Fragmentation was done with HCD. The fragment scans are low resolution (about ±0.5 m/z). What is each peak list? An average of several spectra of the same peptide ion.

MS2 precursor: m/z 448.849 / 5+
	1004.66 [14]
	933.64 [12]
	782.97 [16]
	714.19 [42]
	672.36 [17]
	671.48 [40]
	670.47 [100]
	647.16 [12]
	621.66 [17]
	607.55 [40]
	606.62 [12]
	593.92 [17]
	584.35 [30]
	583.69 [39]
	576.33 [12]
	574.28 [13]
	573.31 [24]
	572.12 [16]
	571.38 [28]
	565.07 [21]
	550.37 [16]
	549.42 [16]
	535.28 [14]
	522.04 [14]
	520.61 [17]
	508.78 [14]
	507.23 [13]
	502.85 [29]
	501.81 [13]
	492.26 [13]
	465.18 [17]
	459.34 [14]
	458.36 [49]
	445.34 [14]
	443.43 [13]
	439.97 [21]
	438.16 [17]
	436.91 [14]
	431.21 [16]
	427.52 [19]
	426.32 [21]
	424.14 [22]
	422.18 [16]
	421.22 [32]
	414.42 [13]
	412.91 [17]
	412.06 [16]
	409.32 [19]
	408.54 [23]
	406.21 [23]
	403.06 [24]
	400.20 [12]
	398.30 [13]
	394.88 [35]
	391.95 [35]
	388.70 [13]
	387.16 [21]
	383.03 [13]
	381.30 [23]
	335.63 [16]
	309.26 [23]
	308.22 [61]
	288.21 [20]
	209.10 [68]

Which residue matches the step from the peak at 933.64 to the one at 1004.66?
The interval measures 71.02 and matches alanine (A), residue mass 71.04.

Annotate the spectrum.
933.64	y8
1004.66	y9
571.38	y10 2+
714.19	y12 2+
583.69	y16 3+
607.55	y17 3+
209.10	b2
308.22	b3
421.22	b4
492.26	b5
549.42	b6
445.34	prec-H2O 5+

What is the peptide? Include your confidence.
AHVIAGAGHWVHAEKPDAVL(+6.02)R
ID confidence: very strong, 99%

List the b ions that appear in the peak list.
b2, b3, b4, b5 and b6.

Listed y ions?
y8, y9, y10, y12, y16 and y17.